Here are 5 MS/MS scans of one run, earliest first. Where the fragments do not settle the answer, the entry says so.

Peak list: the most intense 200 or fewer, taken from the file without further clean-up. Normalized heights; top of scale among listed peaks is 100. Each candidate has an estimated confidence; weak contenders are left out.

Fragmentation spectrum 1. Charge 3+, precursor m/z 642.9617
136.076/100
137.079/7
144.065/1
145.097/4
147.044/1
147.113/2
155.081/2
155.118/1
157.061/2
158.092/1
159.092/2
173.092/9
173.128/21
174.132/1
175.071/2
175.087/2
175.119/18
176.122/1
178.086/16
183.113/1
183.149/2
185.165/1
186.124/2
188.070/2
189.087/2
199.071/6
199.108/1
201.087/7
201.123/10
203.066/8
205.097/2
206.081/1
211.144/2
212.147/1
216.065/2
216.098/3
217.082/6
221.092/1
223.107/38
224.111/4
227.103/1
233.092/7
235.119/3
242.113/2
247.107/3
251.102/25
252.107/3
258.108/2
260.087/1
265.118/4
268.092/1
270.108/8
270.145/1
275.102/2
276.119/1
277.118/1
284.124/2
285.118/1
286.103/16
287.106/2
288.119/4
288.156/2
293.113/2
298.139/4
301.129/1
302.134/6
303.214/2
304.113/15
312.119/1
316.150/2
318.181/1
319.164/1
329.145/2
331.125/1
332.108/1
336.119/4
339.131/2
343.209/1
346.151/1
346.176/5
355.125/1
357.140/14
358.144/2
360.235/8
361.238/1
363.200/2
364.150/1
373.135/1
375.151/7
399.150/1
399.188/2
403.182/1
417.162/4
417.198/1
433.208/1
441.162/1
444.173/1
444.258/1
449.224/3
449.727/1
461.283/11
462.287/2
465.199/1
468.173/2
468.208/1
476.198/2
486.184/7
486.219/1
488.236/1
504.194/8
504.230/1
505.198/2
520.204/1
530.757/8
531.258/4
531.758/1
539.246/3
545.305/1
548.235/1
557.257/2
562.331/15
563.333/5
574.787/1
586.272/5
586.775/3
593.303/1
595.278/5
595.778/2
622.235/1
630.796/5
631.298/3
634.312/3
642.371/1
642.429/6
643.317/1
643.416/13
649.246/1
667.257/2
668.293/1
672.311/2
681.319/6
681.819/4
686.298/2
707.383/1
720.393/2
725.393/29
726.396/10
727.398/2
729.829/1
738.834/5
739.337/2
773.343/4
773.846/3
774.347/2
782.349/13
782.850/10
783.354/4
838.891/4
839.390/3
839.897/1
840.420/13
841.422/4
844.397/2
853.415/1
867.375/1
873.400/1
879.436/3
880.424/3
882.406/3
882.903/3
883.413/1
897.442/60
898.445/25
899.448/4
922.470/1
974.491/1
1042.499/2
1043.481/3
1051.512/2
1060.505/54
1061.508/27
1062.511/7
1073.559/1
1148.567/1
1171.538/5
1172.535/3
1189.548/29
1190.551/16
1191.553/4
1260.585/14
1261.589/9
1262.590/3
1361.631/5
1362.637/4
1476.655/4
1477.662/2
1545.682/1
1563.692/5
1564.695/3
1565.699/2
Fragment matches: no ion series assigned
First choice: unknown

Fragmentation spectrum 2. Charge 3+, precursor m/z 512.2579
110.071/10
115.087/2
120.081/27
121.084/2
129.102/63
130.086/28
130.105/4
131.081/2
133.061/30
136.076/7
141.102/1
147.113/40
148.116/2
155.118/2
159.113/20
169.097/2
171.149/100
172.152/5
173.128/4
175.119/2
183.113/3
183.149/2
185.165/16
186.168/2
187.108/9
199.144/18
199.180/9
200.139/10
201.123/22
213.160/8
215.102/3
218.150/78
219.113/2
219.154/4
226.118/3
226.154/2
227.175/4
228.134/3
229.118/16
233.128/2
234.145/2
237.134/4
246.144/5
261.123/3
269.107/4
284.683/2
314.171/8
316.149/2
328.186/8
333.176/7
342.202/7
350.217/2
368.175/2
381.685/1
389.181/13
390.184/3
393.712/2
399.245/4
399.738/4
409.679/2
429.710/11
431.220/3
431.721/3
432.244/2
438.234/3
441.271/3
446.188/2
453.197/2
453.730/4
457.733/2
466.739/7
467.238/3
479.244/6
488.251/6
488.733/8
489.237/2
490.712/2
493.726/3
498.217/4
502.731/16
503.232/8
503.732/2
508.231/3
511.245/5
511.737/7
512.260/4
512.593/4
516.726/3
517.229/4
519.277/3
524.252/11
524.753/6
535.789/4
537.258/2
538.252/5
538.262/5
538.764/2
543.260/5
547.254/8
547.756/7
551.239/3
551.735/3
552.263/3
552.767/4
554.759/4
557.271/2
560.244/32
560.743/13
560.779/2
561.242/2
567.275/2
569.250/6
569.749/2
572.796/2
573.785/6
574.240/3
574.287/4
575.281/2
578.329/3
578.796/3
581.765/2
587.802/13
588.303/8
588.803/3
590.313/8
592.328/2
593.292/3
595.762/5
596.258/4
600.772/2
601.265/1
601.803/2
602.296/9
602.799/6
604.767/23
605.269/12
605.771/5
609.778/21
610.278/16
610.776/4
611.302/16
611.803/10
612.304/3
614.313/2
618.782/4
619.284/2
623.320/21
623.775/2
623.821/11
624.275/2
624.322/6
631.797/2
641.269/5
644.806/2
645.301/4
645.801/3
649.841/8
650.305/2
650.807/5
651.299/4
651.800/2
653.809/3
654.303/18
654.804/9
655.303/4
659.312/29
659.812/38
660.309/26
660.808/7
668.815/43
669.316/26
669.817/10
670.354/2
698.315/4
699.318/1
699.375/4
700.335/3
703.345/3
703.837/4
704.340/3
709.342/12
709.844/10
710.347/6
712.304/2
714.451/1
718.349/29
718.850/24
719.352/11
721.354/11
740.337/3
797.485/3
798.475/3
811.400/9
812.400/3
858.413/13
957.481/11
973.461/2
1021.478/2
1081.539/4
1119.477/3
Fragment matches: no ion series assigned
First choice: unknown

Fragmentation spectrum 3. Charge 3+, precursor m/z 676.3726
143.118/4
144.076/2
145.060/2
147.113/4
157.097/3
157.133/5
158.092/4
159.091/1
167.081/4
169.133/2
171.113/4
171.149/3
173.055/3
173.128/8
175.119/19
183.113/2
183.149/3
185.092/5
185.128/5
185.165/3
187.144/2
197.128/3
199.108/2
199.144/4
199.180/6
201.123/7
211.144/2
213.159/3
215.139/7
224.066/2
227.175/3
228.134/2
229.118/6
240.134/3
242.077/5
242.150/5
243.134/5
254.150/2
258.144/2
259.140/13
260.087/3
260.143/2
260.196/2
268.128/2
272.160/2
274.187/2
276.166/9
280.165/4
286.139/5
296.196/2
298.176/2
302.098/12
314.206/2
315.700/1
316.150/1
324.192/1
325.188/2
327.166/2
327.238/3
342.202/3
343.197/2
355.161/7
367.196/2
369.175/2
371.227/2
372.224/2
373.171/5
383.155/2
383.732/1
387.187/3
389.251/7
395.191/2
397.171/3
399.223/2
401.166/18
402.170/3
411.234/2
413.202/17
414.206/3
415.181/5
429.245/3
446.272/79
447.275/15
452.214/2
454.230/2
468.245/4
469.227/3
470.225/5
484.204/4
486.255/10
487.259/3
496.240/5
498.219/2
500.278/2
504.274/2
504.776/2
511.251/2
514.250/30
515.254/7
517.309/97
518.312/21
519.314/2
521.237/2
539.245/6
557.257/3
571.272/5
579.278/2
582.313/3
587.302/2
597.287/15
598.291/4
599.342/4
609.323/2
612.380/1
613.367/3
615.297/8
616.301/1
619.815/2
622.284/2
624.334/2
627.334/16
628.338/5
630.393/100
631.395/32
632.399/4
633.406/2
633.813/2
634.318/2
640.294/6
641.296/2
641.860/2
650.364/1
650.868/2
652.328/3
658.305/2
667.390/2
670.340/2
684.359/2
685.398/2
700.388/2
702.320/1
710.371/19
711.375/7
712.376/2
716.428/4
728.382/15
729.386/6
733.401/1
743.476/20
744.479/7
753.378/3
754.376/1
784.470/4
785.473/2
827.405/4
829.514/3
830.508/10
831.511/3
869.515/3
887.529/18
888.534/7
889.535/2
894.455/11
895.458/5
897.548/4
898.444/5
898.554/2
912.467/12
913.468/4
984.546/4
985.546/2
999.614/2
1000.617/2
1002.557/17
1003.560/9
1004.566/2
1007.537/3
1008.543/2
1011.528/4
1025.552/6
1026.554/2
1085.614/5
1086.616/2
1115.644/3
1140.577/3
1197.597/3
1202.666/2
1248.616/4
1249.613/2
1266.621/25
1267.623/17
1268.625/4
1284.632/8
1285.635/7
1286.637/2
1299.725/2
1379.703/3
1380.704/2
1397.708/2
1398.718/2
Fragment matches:
* 630.393 = y_6
* 517.309 = y_5
* 446.272 = y_4
* 631.395 = y_6 isotope
* 514.250 = b_5
* 1266.621 = b_13-H2O
* 518.312 = y_5 isotope
* 743.476 = y_7
* 710.371 = b_7-H2O
* 175.119 = y_1
* 401.166 = int. N[+0.9840]GEV
* 887.529 = y_9
* 1002.557 = y_10
* 413.202 = int. PSLD
* 1267.623 = b_13-H2O isotope
* 627.334 = b_6
* 447.275 = y_4 isotope
* 728.382 = b_7
* 259.140 = y_2-NH3
* 912.467 = b_9
* 302.098 = int. N[+0.9840]GE
* 894.455 = b_9-H2O
* 486.255 = a_5
* 830.508 = y_8
* 276.166 = y_2
* 1003.560 = y_10 isotope
* 1284.632 = b_13
* 888.534 = y_9 isotope
* 389.251 = y_3
* 711.375 = b_7-H2O isotope
* 744.479 = y_7 isotope
* 201.123 = a_2
* 515.254 = b_5 isotope
* 1285.635 = b_13 isotope
* 215.139 = int. IT
* 229.118 = b_2
* 729.386 = b_7 isotope
* 1025.552 = b_10
* 199.180 = int. IL-CO
* 373.171 = int. SLDG
* 286.139 = b_3
* 470.225 = int. PSLDG
* 185.092 = int. PS
* 496.240 = b_5-H2O
* 895.458 = b_9-H2O isotope
* 157.133 = int. LA-CO
* 242.150 = int. LAG
* 415.181 = b_4
* 242.077 = int. DGS-H2O
* 628.338 = b_6 isotope
* 185.128 = int. LA
* 599.342 = a_6
* 158.092 = y_1-NH3
* 143.118 = int. GI-CO
* 632.399 = y_6 2nd isotope
* 913.468 = b_9 isotope
* 1268.625 = b_13-H2O 2nd isotope
* 280.165 = int. PSL-H2O
* 171.113 = int. GI
* 984.546 = y_10-H2O
* 167.081 = int. PS-H2O
* 402.170 = int. N[+0.9840]GEV isotope
* 173.055 = int. N[+0.9840]G
* 831.511 = y_8 isotope
* 557.257 = int. PSLDGS
* 397.171 = b_4-H2O
* 1140.577 = b_11
* 429.245 = y_4-NH3
* 185.165 = int. VI-CO
* 613.367 = y_6-NH3
* 342.202 = int. EVI
* 1115.644 = y_11
* 227.175 = int. IL
* 1007.537 = b_10-H2O
* 414.206 = int. PSLD isotope
* 869.515 = y_9-H2O
* 260.087 = int. DGS
* 157.097 = int. PS-CO
* 197.128 = int. IT-H2O
* 213.159 = int. VI
* 1197.597 = b_12
* 387.187 = a_4
* 1379.703 = b_14-H2O
* 487.259 = a_5 isotope
* 371.227 = int. GSIL
* 500.278 = y_5-NH3
* 199.108 = int. TP
* 1202.666 = y_12
* 1004.566 = y_10 2nd isotope
* 272.160 = int. GIT
* 519.314 = y_5 2nd isotope
* 700.388 = a_7
* 296.196 = int. VIT-H2O
* 399.223 = int. GEVI
* 298.176 = int. PSL
* 1026.554 = b_10 isotope
* 343.197 = int. AGIT
* 1398.718 = b_14 isotope
* 268.128 = b_3-H2O
* 1380.704 = b_14-H2O isotope
* 314.206 = int. VIT
* 1397.708 = b_14
* 985.546 = y_10-H2O isotope
* 258.144 = a_3
* 1299.725 = y_13
* 145.060 = int. GS
* 1008.543 = b_10-H2O isotope
* 1286.637 = b_13 2nd isotope
* 187.144 = int. IT-CO
* 633.406 = y_6 3rd isotope
* 372.224 = y_3-NH3
* 650.868 = y_13^2 isotope
* 889.535 = y_9 2nd isotope
* 712.376 = b_7-H2O 2nd isotope
* 254.150 = int. GIT-H2O
* 260.143 = y_2-NH3 isotope
* 609.323 = b_6-H2O
* 324.192 = int. EVI-H2O
* 315.700 = y_6^2
* 650.364 = y_13^2
* 612.380 = y_6-H2O
* 316.150 = int. SLD
First choice: IN[+0.9840]GEVITPSLDGSILAGITR
Match probability: 98%
Competing matches: none
Cleavages seen: 18 of 19 | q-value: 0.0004

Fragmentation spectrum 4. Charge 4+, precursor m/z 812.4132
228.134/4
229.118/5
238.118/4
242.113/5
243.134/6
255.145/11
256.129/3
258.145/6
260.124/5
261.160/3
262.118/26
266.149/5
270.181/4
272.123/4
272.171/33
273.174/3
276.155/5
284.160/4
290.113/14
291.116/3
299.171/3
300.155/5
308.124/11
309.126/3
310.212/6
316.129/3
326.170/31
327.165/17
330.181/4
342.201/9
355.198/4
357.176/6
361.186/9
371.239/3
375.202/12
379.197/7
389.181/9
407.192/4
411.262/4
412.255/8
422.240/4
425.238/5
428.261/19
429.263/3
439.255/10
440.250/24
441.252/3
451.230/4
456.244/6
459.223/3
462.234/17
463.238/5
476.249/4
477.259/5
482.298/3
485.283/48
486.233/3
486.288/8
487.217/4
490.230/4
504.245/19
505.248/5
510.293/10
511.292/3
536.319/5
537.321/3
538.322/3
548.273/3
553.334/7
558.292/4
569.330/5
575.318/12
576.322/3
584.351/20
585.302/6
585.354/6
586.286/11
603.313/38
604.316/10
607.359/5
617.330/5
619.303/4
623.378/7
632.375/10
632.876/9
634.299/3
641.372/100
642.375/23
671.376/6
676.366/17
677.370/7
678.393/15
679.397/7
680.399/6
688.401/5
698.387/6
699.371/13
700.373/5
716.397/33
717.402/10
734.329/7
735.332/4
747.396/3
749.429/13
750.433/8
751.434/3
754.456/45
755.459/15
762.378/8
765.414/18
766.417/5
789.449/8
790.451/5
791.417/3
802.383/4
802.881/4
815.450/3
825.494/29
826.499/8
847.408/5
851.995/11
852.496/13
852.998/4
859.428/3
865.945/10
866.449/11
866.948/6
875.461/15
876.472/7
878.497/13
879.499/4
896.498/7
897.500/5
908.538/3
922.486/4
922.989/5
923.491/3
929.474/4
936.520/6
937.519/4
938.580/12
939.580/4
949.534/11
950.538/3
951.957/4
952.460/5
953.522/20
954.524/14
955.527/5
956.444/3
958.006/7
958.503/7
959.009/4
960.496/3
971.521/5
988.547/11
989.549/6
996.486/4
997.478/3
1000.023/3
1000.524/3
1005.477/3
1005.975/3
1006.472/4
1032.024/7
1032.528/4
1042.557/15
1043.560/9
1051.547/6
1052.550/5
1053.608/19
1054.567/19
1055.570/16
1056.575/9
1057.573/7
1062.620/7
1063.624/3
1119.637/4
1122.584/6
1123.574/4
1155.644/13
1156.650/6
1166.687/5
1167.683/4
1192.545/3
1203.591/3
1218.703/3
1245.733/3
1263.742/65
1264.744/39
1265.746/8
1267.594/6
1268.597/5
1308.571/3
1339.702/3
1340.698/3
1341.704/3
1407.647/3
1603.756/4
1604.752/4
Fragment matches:
* 603.313 = b_6
* 716.397 = b_7
* 504.245 = b_5
* 462.234 = y_3
* 676.366 = y_5
* 290.113 = b_3-H2O
* 575.318 = y_4
* 308.124 = b_3
* 717.402 = b_7 isotope
* 604.316 = b_6 isotope
* 389.181 = b_4-H2O
* 789.449 = y_6
* 677.370 = y_5 isotope
* 379.197 = a_4
* 936.520 = y_7
* 585.302 = b_6-H2O
* 1051.547 = y_8
* 1122.584 = y_9
* 258.145 = y_2-H2O
* 698.387 = b_7-H2O
* 790.451 = y_6 isotope
* 276.155 = y_2
* 505.248 = b_5 isotope
* 688.401 = a_7
* 463.238 = y_3 isotope
* 1052.550 = y_8 isotope
* 407.192 = b_4
* 476.249 = a_5
* 937.519 = y_7 isotope
* 558.292 = y_4-NH3
* 576.322 = y_4 isotope
* 486.233 = b_5-H2O
* 291.116 = b_3-H2O isotope
* 309.126 = b_3 isotope
First choice: YGSVPVINGLSDEEHPSQVLADFLTIWEK picked at isotope +3
Match probability: 75%
Competing matches: YGSVPVIN[+0.9840]GLSDEEHPSQVLADFLTIWEK picked at isotope +2, probability 10%
A deamidated peptide is hard to tell from a heavier isotope of the unmodified one.

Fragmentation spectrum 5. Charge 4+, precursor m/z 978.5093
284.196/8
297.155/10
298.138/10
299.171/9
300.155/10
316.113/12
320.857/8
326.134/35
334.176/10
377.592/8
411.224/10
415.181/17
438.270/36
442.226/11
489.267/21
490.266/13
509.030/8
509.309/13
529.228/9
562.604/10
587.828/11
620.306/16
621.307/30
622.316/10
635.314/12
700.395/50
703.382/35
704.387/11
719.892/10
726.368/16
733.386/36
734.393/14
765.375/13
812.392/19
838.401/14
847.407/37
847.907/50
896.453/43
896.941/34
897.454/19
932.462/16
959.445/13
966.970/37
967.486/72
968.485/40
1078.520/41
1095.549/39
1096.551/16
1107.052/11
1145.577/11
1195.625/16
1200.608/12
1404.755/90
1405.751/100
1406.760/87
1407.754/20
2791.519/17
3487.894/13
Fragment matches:
* 1405.751 = y_12 isotope
* 1404.755 = y_12
* 1406.760 = y_12 2nd isotope
* 967.486 = y_8
* 847.907 = b_16^2 isotope
* 896.453 = y_7
* 1078.520 = y_9-NH3
* 968.485 = y_8 isotope
* 1095.549 = y_9
* 847.407 = b_16^2
* 966.970 = b_19-H2O^2
* 733.386 = y_6
* 438.270 = int. PLVQ
* 896.941 = b_17^2
* 621.307 = y_5 isotope
* 489.267 = y_4
* 1407.754 = y_12 3rd isotope
* 897.454 = y_7 isotope
* 415.181 = int. VDEA
* 1096.551 = y_9 isotope
* 620.306 = y_5
* 932.462 = b_18^2
* 838.401 = b_16-H2O^2
* 734.393 = y_6 isotope
* 490.266 = y_4 isotope
* 509.309 = int. PLVQA
* 316.113 = int. DEA
* 442.226 = int. IEQA
* 334.176 = b_3
* 622.316 = y_5 2nd isotope
* 297.155 = int. QAP
* 300.155 = int. EAV
* 299.171 = int. AQV
First choice: LGYSLN[+0.9840]STDKAQVDEAVASLIEQAPLVQAYLMDQVK picked at isotope +2
Match probability: 60%
Competing matches: LGYSLNSTDKAQ[+0.9840]VDEAVASLIEQAPLVQAYLMDQVK picked at isotope +2, probability 15%; LGYSLNSTDKAQVDEAVASLIEQAPLVQAYLMDQVK picked at isotope +3, probability 15%
A deamidated peptide is hard to tell from a heavier isotope of the unmodified one.

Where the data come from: Conditions of this sample: organism: SEM1b microbial consortium (Ruminiclostridium thermocellum, Coprothermobacter proteolyticus, Methanothermobacter thermautotrophicus and others); material: cells from culture; medium: spruce cellulose medium; time: 13 h. The protease here was trypsin. Note that the data were acquired on Q Exactive with HCD fragmentation.